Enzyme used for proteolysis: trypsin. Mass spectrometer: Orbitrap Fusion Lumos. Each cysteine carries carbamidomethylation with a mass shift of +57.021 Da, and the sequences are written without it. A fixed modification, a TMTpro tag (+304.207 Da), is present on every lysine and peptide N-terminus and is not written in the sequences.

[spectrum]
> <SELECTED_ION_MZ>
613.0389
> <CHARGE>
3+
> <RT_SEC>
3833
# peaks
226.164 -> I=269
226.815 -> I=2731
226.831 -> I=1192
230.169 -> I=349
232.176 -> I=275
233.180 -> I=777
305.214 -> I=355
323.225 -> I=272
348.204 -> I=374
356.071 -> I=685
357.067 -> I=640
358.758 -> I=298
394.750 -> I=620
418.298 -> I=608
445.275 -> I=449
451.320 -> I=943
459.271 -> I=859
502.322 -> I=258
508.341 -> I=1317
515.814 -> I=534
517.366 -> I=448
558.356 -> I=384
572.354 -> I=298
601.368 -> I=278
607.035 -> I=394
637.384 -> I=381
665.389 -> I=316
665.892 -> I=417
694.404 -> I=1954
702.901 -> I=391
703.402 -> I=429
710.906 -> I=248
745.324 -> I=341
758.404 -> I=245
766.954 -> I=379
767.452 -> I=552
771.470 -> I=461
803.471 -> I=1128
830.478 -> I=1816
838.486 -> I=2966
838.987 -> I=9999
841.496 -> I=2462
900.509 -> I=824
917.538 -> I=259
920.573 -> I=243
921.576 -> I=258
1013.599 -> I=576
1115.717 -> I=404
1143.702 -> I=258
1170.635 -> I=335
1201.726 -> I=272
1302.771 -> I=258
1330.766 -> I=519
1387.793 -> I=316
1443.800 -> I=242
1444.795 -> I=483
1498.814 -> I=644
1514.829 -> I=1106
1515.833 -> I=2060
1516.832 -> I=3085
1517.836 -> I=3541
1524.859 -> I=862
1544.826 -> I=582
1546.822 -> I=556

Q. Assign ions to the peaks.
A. 451.320: y1; 226.164: y1(2+); 508.341: y2; 637.384: y3; 694.404: y4; 920.573: y6; 418.298: b1; 517.366: b2; 394.750: b4(2+); 917.538: b5; 459.271: b5(2+); 515.814: b6(2+); 1143.702: b7; 572.354: b7(2+); 665.389: b9(2+); 771.470: b4-NH3; 900.509: b5-NH3; 1013.599: b6-NH3; 1115.717: a7; 607.035: precursor-H2O(3+); 305.214: intact tag; 665.892: b9(2+)+i; 921.576: y6+i

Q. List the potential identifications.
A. IVRDELLGEGK
Assignment confidence: 99%

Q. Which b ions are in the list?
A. b1, b2, b4, b5, b6, b7 and b9.